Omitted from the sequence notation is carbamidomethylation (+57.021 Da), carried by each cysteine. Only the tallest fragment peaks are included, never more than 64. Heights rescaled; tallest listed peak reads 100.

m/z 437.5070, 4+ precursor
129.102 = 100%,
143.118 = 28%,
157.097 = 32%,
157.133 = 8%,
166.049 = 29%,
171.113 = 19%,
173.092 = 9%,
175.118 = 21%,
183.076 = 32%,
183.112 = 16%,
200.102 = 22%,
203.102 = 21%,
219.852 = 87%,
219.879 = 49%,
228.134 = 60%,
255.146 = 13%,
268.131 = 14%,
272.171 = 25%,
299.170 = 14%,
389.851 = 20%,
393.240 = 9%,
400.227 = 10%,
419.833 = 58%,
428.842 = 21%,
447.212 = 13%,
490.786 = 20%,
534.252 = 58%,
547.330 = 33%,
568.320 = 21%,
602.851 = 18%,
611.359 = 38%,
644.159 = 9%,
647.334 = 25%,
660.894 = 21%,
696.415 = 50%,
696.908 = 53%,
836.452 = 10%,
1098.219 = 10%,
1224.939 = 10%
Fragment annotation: {"y1": 175.118, "y2": 272.171, "y3": 400.227, "y5": 568.320, "y8 2+": 490.786, "y9 2+": 547.330, "y10 2+": 611.359, "y11 2+": 660.894, "y12 2+": 696.415, "b2": 200.102, "y2-NH3": 255.146, "y10-NH3 2+": 602.851, "b2-NH3": 183.076, "internal-GVA": 228.134, "internal-AVQ": 299.170}
Putative peptide: AQGVAVQLKRQPAQPR (prob. 0.99)
Modified residues: none | Elemental formula: C75H131N27O21 | Precursor mass error: -1.4 ppm | Matched intensity: 36% | Backbone bonds with an ion: 10 of 15

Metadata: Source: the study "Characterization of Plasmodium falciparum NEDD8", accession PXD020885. Sample from Saccharomyces cerevisiae. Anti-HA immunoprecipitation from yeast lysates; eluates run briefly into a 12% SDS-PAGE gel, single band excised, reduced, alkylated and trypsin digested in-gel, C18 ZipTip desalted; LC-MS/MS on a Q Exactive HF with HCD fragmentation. Sample details: strain: BY4741; material: anti-HA immunoprecipitate of cell lysate; genotype: wild type; treatment: anti-HA immunoprecipitation; medium: YPD; extract: in-gel tryptic digest. Proteolytic enzyme: trypsin. Data were collected with HCD fragmentation on Q Exactive HF.